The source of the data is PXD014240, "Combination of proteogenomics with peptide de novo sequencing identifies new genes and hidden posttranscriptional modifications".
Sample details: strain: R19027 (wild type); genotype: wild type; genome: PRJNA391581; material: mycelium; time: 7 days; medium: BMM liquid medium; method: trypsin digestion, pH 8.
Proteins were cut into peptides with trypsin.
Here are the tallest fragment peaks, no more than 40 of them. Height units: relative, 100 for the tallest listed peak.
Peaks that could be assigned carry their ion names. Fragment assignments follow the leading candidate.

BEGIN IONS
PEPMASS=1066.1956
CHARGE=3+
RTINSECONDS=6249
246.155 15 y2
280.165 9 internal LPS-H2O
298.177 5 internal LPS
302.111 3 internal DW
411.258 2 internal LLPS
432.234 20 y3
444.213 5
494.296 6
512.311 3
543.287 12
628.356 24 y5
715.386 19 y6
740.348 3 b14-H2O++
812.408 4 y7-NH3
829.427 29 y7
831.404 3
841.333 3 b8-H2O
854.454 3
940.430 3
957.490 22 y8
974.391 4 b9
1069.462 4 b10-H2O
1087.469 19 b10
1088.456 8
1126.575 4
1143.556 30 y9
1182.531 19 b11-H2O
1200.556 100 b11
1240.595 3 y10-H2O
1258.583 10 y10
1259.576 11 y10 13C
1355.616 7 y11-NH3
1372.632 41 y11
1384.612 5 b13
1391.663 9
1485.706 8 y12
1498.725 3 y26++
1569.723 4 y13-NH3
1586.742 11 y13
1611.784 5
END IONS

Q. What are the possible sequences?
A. EASEAFSHDLLPSLLTLNDWQNSPVWAR
Match confidence: 99%

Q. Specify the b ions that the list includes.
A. b9, b10, b11 and b13.

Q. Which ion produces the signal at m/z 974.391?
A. The m/z 974.391 peak is b9, meaning the first 9 residues (EASEAFSHD), charge 1+.

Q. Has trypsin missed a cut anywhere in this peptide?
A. Zero missed sites.